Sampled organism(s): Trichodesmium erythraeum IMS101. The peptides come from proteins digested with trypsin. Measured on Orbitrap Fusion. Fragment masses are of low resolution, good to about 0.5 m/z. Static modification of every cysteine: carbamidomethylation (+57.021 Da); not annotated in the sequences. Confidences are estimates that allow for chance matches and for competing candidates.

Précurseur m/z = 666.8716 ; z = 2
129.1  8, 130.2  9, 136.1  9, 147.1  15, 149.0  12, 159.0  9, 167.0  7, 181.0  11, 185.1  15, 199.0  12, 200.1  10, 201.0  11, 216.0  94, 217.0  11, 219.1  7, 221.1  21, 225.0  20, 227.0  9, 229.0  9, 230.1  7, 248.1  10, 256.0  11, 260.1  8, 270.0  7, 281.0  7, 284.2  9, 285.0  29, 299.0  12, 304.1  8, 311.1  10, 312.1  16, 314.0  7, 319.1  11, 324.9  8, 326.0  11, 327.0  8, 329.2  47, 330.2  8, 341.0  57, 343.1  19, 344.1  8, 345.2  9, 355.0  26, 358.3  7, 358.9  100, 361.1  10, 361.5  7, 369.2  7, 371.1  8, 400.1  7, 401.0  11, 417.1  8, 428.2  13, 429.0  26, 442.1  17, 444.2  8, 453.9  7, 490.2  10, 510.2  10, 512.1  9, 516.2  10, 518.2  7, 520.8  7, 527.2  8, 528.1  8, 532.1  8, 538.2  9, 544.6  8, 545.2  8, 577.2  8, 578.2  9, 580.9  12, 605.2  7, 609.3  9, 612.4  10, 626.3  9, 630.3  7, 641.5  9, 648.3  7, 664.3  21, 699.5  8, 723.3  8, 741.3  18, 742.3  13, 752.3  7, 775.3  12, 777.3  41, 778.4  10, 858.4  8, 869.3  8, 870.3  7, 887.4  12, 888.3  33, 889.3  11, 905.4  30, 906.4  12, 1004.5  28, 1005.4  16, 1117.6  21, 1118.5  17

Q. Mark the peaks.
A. 129.1 (y1-H2O) | 147.1 (y1) | 199.0 (b2-NH3) | 216.0 (b2) | 248.1 (y2) | 311.1 (b3-H2O) | 312.1 (b3-NH3) | 329.2 (b3) | 361.1 (y3) | 400.1 (a4) | 428.2 (b4) | 490.2 (y4) | 528.1 (a5) | 538.2 (b5-H2O) | 577.2 (y5) | 664.3 (y6) | 777.3 (y7) | 778.4 (y7 iso1) | 887.4 (y8-H2O) | 905.4 (y8) | 906.4 (y8 iso1) | 1004.5 (y9) | 1005.4 (y9 iso1) | 1117.6 (y10) | 1118.5 (y10 iso1)

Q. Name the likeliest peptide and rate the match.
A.
  SQLVQLSSEITK - very high

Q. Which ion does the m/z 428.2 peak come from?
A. m/z 428.2 = b4; the first 4 residues (SQLV), charge 1+.